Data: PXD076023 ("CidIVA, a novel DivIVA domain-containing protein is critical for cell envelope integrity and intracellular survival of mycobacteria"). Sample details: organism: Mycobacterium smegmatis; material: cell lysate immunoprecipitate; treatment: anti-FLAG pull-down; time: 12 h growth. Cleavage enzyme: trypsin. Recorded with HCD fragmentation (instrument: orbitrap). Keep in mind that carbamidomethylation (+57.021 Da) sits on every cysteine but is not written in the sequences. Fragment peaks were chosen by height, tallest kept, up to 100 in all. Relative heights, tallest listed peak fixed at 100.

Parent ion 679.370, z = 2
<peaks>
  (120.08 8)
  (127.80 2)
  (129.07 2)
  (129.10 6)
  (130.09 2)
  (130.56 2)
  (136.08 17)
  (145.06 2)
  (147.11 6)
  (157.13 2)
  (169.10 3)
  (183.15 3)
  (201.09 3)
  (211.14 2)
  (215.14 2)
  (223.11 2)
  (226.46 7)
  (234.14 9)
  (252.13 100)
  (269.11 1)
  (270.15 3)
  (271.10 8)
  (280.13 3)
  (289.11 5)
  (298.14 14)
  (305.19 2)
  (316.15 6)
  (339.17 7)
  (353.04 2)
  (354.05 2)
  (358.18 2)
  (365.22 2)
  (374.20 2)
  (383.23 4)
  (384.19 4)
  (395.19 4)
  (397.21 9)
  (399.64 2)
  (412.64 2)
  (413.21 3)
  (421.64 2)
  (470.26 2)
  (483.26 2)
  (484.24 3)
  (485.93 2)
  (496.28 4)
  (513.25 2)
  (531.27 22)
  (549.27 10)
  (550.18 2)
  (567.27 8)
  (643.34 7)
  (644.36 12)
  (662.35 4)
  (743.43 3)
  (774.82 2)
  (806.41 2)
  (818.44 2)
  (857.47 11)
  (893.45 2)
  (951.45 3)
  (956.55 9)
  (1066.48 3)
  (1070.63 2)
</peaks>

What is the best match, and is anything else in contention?
SGGSIVNVLPESAK
Confidence: very strong, 99%
Also possible: -

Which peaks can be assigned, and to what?
147.11,y1
305.19,y3
531.27,y5
644.36,y6
743.43,y7
857.47,y8
956.55,y9
145.06,b2
289.11,b4
129.10,y1-H2O
130.09,y1-NH3
470.26,y9-NH3 2+
271.10,b4-H2O
384.19,b5-H2O
483.26,b6-H2O

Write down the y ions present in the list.
y1, y3, y5, y6, y7, y8 and y9.

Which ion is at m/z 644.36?
At m/z 644.36: y6, corresponding to the last 6 residues (LPESAK), charge 1+.

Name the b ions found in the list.
b2 and b4.